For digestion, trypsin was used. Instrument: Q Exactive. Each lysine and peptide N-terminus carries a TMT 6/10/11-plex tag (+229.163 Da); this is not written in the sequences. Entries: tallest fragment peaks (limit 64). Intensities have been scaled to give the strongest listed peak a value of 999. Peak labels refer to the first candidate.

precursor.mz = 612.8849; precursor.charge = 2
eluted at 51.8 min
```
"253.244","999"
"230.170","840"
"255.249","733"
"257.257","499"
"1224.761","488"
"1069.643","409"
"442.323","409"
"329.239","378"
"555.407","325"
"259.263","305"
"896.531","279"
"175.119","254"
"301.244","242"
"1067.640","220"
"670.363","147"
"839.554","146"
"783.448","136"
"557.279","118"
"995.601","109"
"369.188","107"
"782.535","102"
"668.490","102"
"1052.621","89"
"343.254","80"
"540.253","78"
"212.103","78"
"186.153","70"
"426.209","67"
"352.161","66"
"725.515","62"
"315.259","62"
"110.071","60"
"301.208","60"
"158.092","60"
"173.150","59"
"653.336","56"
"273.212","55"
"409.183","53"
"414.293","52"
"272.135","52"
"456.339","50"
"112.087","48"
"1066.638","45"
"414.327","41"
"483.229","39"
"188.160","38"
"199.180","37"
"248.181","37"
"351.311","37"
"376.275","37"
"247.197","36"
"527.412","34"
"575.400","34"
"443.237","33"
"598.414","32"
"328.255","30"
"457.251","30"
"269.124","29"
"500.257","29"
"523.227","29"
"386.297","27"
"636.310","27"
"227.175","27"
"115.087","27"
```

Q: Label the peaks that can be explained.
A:
| m/z | ion |
|---|---|
| 112.087 | immonium R-NH3 |
| 158.092 | y1-NH3+ |
| 175.119 | y1+ |
| 212.103 | int(GGP) |
| 230.170 | cleaved tag |
| 269.124 | int(GPN) |
| 272.135 | y2-NH3+ |
| 301.244 | a1+ |
| 329.239 | b1+ |
| 369.188 | y3-NH3+ |
| 414.327 | a2+ |
| 426.209 | y4-NH3+ |
| 442.323 | b2+ |
| 443.237 | y4+ |
| 483.229 | y5-NH3+ |
| 500.257 | y5+ |
| 527.412 | a3+ |
| 540.253 | y6-NH3+ |
| 555.407 | b3+ |
| 557.279 | y6+ |
| 653.336 | y7-NH3+ |
| 668.490 | b4+ |
| 670.363 | y7+ |
| 725.515 | b5+ |
| 782.535 | b6+ |
| 783.448 | y8+ |
| 839.554 | b7+ |
| 896.531 | y9+ |
| 1224.761 | parent+ |

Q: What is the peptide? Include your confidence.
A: VLILGGGPNR
Probability: 99%

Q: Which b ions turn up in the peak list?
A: b1, b2, b3, b4, b5, b6 and b7.